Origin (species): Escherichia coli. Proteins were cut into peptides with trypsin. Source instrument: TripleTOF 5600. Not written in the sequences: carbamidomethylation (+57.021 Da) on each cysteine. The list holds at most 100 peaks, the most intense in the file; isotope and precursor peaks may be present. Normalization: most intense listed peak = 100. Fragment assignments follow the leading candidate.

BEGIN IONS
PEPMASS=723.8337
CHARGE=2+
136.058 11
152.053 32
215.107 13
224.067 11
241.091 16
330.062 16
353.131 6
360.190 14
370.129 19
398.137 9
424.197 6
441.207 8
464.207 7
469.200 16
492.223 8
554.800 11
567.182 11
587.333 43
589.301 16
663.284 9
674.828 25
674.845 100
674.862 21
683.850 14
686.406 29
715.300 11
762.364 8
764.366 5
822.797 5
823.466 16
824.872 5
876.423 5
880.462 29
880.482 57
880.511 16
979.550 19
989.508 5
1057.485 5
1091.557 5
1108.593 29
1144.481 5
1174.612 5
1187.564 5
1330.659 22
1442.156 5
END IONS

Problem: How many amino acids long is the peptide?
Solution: 14 residues.

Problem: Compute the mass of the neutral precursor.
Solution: Evaluating 2 × (m/z − 1.00728) gives 1445.653 Da.

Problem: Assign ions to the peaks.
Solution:
  587.333 y6
  686.406 y7
  823.466 y8
  880.482 y9
  979.550 y10
  1108.593 y11
  554.800 y11^2+
  567.182 b5
  1144.481 b11
  1091.557 y11-17
  589.301 y12-98^2+
  241.091 b3-98
  370.129 b4-98
  469.200 b5-98
  663.284 b7-98
  762.364 b8-98
  674.845 precursor-98^2+

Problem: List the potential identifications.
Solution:
* GNS[Phospho]EVGHVNLGAGR, 0.99

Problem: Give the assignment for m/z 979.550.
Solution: The ion at m/z 979.550 is y10, corresponding to the last 10 residues (VGHVNLGAGR), charge 1+.

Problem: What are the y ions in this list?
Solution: y6, y7, y8, y9, y10 and y11.